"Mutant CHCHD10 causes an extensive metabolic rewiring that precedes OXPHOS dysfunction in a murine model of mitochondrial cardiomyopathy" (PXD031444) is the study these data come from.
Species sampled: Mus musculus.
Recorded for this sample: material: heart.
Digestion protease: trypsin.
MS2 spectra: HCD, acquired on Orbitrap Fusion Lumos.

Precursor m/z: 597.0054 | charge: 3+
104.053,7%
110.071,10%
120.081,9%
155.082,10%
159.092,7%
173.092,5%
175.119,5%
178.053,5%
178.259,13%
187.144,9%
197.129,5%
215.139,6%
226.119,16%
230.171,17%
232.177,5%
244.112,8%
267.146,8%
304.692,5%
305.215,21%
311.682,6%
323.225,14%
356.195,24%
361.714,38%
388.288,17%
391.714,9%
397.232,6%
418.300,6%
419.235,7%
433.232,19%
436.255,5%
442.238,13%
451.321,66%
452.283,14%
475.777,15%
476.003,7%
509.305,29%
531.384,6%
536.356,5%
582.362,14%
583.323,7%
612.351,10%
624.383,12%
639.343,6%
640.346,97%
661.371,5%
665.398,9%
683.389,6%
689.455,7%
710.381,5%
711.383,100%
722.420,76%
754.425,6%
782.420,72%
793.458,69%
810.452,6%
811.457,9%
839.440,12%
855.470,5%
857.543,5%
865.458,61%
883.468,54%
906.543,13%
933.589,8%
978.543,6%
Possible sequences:
#1 (tmtpro)-FGMAATLAGT(-h2o)MK(tmtpro) (very likely, 90%)
Mass error: +1.1 ppm | Share of listed intensity explained: 71% | Backbone bonds with an ion: 11 of 11 | Neutral mass: 1787.994 Da
Annotated peaks:
104.053,7% "M immonium"
110.071,10% "unknown"
120.081,9% "F immonium"
155.082,10% "internal AT-H2O"
159.092,7% "unknown"
173.092,5% "internal AT"
175.119,5% "unknown"
178.053,5% "unknown"
178.259,13% "unknown"
187.144,9% "internal TL-CO"
197.129,5% "internal TL-H2O"
215.139,6% "internal TL"
226.119,16% "unknown"
230.171,17% "unknown"
232.177,5% "unknown"
244.112,8% "unknown"
267.146,8% "unknown"
304.692,5% "unknown"
305.215,21% "tag ion"
311.682,6% "unknown"
323.225,14% "unknown"
356.195,24% "unknown"
361.714,38% "y_4(2+)"
388.288,17% "unknown"
391.714,9% "unknown"
397.232,6% "y_5(2+)"
418.300,6% "unknown"
419.235,7% "unknown"
433.232,19% "unknown"
436.255,5% "unknown"
442.238,13% "unknown"
451.321,66% "y_1"
452.283,14% "b_1"
475.777,15% "unknown"
476.003,7% "unknown"
509.305,29% "b_2"
531.384,6% "unknown"
536.356,5% "unknown"
582.362,14% "y_2"
583.323,7% "unknown"
612.351,10% "a_3"
624.383,12% "unknown"
639.343,6% "unknown"
640.346,97% "b_3"
661.371,5% "unknown"
665.398,9% "y_3"
683.389,6% "a_4"
689.455,7% "unknown"
710.381,5% "unknown"
711.383,100% "b_4"
722.420,76% "y_4"
754.425,6% "a_5"
782.420,72% "b_5"
793.458,69% "y_5"
810.452,6% "unknown"
811.457,9% "unknown"
839.440,12% "unknown"
855.470,5% "a_6"
857.543,5% "unknown"
865.458,61% "b_6-H2O"
883.468,54% "b_6"
906.543,13% "y_6"
933.589,8% "unknown"
978.543,6% "b_7-H2O"